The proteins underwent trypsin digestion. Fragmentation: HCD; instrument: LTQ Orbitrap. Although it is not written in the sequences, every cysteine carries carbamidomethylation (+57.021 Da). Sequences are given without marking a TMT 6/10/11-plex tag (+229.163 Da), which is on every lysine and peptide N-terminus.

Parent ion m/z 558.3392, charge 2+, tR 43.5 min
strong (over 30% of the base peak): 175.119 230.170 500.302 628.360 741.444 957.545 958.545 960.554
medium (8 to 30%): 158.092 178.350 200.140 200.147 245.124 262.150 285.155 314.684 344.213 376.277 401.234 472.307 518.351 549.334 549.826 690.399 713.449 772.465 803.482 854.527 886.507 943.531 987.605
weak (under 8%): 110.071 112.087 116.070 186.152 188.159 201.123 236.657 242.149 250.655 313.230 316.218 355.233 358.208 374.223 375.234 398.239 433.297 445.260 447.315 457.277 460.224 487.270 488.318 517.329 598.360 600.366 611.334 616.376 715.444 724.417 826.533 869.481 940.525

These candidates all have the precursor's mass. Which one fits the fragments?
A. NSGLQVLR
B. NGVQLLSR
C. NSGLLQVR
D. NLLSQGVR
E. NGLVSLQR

Which one? B, NGVQLLSR. Count the b and y ions that match: 3 for A, 13 for B, 3 for C, 3 for D and 5 for E.

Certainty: confident
Assigned peaks: 112.087 -> immonium R-NH3, 158.092 -> y1-NH3, 175.119 -> y1, 201.123 -> LS internal, 230.170 -> whole tag, 242.149 -> QL internal, 245.124 -> y2-NH3, 262.150 -> y2, 285.155 -> GVQ internal, 316.218 -> a1, 344.213 -> b1, 355.233 -> QLL internal, 358.208 -> y3-NH3, 375.234 -> y3, 398.239 -> GVQL internal, 401.234 -> b2, 472.307 -> a3, 488.318 -> y4, 500.302 -> b3, 549.334 -> prec-H2O^2, 549.826 -> prec-NH3^2, 598.360 -> y5-H2O, 600.366 -> a4, 611.334 -> b4-NH3, 616.376 -> y5, 628.360 -> b4, 713.449 -> a5, 715.444 -> y6, 724.417 -> b5-NH3, 741.444 -> b5, 772.465 -> y7, 826.533 -> a6, 854.527 -> b6